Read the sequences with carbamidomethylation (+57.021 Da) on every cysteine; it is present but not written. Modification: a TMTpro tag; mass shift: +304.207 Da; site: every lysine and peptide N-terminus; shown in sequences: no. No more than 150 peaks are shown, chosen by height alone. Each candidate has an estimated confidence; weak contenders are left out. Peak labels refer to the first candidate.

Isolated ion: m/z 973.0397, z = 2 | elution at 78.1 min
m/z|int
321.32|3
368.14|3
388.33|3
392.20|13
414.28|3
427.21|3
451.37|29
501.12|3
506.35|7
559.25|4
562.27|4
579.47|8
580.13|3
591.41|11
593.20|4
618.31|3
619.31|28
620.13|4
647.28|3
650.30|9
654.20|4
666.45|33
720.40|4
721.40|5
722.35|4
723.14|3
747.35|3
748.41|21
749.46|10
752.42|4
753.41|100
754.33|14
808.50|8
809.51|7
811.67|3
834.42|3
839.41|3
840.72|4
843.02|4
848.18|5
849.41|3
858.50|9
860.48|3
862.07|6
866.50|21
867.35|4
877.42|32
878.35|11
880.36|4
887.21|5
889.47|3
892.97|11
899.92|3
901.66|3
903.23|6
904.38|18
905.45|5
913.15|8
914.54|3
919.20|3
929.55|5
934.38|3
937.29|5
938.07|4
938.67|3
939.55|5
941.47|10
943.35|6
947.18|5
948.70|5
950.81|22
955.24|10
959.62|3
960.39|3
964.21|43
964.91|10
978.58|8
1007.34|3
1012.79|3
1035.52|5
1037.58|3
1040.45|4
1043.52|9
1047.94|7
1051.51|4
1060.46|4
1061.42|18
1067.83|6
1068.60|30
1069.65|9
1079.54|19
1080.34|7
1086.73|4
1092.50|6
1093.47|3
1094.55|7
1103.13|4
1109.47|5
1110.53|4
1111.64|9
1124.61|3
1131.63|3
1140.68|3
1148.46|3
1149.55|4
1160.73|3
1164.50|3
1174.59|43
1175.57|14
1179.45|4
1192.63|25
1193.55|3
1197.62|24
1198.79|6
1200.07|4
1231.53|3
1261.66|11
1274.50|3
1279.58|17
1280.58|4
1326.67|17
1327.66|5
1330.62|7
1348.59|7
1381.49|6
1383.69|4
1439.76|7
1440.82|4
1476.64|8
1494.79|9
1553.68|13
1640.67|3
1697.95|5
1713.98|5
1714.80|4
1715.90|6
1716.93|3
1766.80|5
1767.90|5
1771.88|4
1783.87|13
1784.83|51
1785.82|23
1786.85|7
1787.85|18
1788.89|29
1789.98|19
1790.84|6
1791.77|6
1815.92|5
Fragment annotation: 753.41 = y4, 1174.59 = b8-H2O, 964.21 = prec-H2O^2+, 666.45 = y3, 877.42 = b5, 1068.60 = y7, 451.37 = y1, 619.31 = b3, 1192.63 = b8, 1197.62 = y8, 748.41 = b4, 866.50 = y5, 1079.54 = b7, 1061.42 = b7-H2O, 1279.58 = b9, 1326.67 = y9, 754.33 = y4 13C, 1553.68 = y11, 392.20 = b1, 878.35 = b5 13C, 1261.66 = b9-H2O, 591.41 = a3, 749.46 = b4 13C, 1494.79 = b11, 1069.65 = y7 13C, 1476.64 = b11-H2O, 579.47 = y2, 978.58 = b6, 1348.59 = b10-H2O, 1439.76 = y10, 506.35 = b2, 1080.34 = b7 13C, 1198.79 = y8 13C, 1327.66 = y9 13C, 867.35 = y5 13C, 1280.58 = b9 13C, 1440.82 = y10 13C, 620.13 = b3 13C, 860.48 = b5-NH3, 1193.55 = b8 13C, 960.39 = b6-H2O
ID: SNIEETTISSQK
Reliability: very strong, 99%
Modified residues: only the fixed ones
Molecular formula: C70[13C]14H143N17[15N]4O30
Mass error: -0.6 ppm
Bonds covered: 11 of 11
Protein: Alpha-internexin (INA, Q16352)
Position in protein: 487-498
Observed mass: 1944.065 Da

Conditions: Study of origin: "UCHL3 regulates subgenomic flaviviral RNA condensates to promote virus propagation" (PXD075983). The sample was prepared from Homo sapiens. The study asks which host proteins associate with Zika virus subgenomic flaviviral RNA (sfRNA) during infection. HEK293 cells expressing a BoxB-tagged sfRNA or a control RNA motif together with the BASU biotin ligase were infected with Zika virus or mock-infected, and biotinylated proteins were captured on streptavidin and quantified by isobaric-labelled LC-MS/MS. Sample details: strain: HEK293; material: streptavidin pulldown of cell lysate; extract: biotinylated proteins (BASU proximity labelling, streptavidin enrichment); mixed conditions: ZIKV sfRNA-BoxB or control RNA motif, Zika virus or mock infection. Proteolysis: trypsin. The spectra come from Q Exactive HF, and fragmentation was by CID. Expect fragment mass errors of up to 0.5 m/z.